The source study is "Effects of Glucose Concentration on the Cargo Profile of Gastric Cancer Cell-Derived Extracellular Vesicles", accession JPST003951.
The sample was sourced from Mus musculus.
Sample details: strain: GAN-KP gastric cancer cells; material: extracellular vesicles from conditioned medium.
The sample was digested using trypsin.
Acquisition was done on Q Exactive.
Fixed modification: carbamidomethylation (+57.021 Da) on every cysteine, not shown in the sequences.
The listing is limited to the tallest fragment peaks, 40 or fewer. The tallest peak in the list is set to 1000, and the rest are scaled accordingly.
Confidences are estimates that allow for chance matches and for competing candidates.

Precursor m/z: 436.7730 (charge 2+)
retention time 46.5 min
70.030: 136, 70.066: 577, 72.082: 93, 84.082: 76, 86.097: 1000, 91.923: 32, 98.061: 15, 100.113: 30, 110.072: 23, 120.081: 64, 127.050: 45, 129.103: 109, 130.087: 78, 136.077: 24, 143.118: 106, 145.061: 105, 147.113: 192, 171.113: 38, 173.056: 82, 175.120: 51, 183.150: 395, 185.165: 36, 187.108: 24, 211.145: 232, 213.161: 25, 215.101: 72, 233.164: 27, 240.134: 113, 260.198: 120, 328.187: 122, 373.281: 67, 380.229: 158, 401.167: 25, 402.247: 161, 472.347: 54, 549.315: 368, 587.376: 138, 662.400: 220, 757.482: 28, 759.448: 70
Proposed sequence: LPLFGLGR
Posterior probability: 0.99
PTMs: none; Calculated mass: 871.5280 Da; Precursor error: +4.0 ppm; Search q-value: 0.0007; From protein: Small ribosomal subunit protein mS34 (Mrps34, Q9JIK9); Location: 71-78; Order not fixed by the main ion series: G5-G7
Fragment ions: y1 = 175.120, y4 = 402.247, y5 = 549.315, y6 = 662.400, y7 = 759.448, y7++ = 380.229, b2 = 211.145, a2 = 183.150, int. GL-CO = 143.118, int. GL = 171.113, immonium P = 70.066, immonium L/I = 86.097, immonium F = 120.081